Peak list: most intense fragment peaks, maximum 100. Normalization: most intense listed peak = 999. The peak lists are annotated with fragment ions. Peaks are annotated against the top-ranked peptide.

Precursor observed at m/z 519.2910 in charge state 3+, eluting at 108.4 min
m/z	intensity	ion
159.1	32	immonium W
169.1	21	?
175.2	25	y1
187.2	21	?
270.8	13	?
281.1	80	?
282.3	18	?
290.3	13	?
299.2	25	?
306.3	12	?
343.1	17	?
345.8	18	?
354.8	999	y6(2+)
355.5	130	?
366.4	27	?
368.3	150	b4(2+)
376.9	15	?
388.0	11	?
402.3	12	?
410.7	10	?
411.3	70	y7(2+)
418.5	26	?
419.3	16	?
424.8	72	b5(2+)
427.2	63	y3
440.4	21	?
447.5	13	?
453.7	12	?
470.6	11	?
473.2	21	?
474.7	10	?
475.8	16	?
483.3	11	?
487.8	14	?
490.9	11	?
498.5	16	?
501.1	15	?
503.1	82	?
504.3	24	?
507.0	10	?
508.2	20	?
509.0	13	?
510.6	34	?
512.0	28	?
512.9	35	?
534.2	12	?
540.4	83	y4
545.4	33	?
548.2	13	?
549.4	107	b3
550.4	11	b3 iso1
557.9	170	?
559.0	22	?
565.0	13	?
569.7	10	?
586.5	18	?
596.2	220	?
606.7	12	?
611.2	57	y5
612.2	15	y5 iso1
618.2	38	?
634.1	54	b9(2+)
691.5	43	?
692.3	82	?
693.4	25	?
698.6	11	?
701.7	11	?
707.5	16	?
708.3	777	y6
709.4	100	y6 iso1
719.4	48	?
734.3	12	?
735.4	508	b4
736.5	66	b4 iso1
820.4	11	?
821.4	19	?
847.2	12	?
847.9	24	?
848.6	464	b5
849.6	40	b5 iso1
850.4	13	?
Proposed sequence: (+229.16)-ATFWIPALHDR
Confidence in the match: 99%
Mods: a TMT 6/10/11-plex tag on the N-terminus | Formula: C71[13C]4H111N18[15N]O17 | Mass error: +0.1 ppm | Share of listed intensity explained: 67% | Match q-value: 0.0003 | Protein match: Nucleolar 27S pre-rRNA processing Urb2/Npa2 C-terminal domain-containing protein (PAPYR_2978, A0ABQ8USQ2) | Protein positions: 841-851 | Stretches of unproven order: A1-F3

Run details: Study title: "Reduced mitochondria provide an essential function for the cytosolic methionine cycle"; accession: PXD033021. Origin (species): Paratrimastix pyriformis. Sample conditions: material: cells; tmt channels: differential centrifugation subcellular fractions (LOPIT). Proteins were proteolysed with trypsin. Instrument and fragmentation method: Orbitrap Fusion, CID. Fragment tolerance: 0.5 m/z.